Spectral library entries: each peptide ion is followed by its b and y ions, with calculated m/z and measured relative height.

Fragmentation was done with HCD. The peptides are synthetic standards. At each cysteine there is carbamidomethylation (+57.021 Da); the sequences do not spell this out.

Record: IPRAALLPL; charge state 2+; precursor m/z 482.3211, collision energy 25
229.155 / 93 y2;
342.239 / 3 y3;
368.247 / 1 b7++;
416.774 / 5 b8++;
622.404 / 11 b6;
735.488 / 100 b7;
850.551 / 1 y8

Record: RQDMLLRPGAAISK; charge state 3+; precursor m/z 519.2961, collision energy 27
147.113 / 14 y1;
234.145 / 29 y2;
578.847 / 14 y11++;
605.330 / 57 b11++;
661.872 / 100 b12++;
705.388 / 71 b13++

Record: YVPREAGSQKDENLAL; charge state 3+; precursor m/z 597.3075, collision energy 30
132.102 / 69 y1;
203.139 / 43 y2;
263.139 / 47 b2;
316.223 / 1 y3;
516.293 / 7 b4;
558.793 / 1 b10++;
616.307 / 8 b11++;
645.336 / 3 b5;
680.828 / 11 b12++;
716.373 / 10 b6;
737.850 / 100 b13++;
764.392 / 53 y14++;
773.394 / 10 b7;
794.392 / 35 b14++;
802.430 / 2 y7;
829.910 / 14 b15++;
860.426 / 4 b8;
988.485 / 14 b9;
1116.580 / 3 b10;
1231.607 / 2 b11

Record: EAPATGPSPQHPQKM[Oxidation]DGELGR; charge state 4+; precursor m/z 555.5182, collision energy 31
175.119 / 7 y1;
201.087 / 22 b2;
232.140 / 6 y2;
298.140 / 6 b3;
345.224 / 20 y3;
369.177 / 3 b4;
382.857 / 8 y10+++;
397.179 / 3 y7++;
428.544 / 3 y11+++;
461.227 / 11 y8++;
474.267 / 4 y4;
503.581 / 42 y13+++;
525.256 / 6 y9++;
531.289 / 45 y5;
532.591 / 8 y14+++;
564.942 / 93 y15+++;
573.782 / 84 y10++;
583.949 / 100 y16+++;
617.632 / 78 y17+++;
641.311 / 20 y18+++;
642.312 / 33 y11++;
646.315 / 25 y6;
663.311 / 3 b19+++;
673.662 / 19 y19+++;
697.341 / 3 y20+++;
706.341 / 7 y12++;
711.331 / 3 b8;
754.867 / 97 y13++;
793.351 / 9 y7;
798.383 / 39 y14++;
846.910 / 33 y15++;
875.420 / 30 y16++;
921.446 / 6 y8;
925.944 / 17 y17++;
961.463 / 6 y18++;
1146.557 / 10 y10

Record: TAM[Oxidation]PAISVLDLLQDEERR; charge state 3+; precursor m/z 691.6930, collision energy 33
173.092 / 8 b2;
175.119 / 8 y1;
320.127 / 7 b3;
331.220 / 3 y2;
529.783 / 9 y8++;
587.297 / 2 y9++;
589.305 / 6 y4;
643.839 / 2 y10++;
693.373 / 3 y11++;
736.889 / 19 y12++;
793.431 / 15 y13++;
828.949 / 10 y14++;
877.476 / 100 y15++;
950.993 / 5 y16++;
1058.559 / 5 y8